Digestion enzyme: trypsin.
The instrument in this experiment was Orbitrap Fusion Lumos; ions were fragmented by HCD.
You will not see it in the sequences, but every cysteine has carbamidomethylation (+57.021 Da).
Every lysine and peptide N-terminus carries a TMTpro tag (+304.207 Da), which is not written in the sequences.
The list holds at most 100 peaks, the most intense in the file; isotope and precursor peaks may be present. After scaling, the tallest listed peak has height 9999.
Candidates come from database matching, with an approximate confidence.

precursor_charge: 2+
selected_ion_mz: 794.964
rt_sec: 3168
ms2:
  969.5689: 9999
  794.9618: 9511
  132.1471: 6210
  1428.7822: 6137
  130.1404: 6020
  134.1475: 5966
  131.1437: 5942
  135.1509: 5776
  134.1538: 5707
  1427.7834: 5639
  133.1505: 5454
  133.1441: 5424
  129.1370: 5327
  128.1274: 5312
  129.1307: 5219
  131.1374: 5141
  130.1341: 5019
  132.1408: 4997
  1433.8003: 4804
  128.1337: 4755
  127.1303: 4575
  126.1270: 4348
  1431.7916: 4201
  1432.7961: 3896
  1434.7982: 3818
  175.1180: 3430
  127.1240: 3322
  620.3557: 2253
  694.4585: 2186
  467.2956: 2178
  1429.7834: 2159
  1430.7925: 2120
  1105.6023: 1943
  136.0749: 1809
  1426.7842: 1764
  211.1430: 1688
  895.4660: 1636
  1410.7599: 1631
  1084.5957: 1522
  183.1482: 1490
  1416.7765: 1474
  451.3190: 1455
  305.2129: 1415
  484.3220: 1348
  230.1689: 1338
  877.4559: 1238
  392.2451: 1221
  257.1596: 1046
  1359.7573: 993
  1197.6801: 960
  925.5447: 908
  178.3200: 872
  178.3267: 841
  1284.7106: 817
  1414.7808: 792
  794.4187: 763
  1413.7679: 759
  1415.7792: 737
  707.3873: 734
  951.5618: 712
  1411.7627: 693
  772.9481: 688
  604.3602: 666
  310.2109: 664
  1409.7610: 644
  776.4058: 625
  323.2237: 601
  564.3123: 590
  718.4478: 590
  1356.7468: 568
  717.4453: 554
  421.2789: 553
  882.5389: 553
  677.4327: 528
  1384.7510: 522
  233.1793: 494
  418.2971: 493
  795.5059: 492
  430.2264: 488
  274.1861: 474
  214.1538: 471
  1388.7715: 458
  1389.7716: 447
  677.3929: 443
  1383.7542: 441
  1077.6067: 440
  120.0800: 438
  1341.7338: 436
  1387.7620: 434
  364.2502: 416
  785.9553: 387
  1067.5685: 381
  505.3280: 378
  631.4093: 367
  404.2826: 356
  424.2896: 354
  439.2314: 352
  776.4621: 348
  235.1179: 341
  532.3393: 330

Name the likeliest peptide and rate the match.
SLDSSTPLPIVR
Assignment confidence: secure

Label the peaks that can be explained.
- 126.1270: reporter
- 127.1240: reporter
- 127.1303: reporter
- 128.1274: reporter
- 128.1337: reporter
- 129.1307: reporter
- 129.1370: reporter
- 130.1341: reporter
- 130.1404: reporter
- 131.1374: reporter
- 131.1437: reporter
- 132.1408: reporter
- 132.1471: reporter
- 133.1441: reporter
- 133.1505: reporter
- 134.1475: reporter
- 134.1538: reporter
- 135.1509: reporter
- 175.1180: y1
- 257.1596: y2-NH3
- 274.1861: y2
- 305.2129: cleaved tag
- 310.2109: int(PIV)
- 364.2502: a1
- 392.2451: b1
- 421.2789: int(PLPI)
- 467.2956: y4-NH3
- 484.3220: y4
- 505.3280: b2
- 620.3557: b3
- 677.4327: y6-NH3
- 694.4585: y6
- 707.3873: b4
- 776.4058: b5-H2O
- 785.9553: p-H2O++
- 794.9618: p++
- 877.4559: b6-H2O
- 882.5389: y8
- 895.4660: b6
- 951.5618: y9-H2O
- 969.5689: y9
- 1067.5685: y10-NH3
- 1077.6067: a8
- 1084.5957: y10
- 1105.6023: b8
- 1197.6801: y11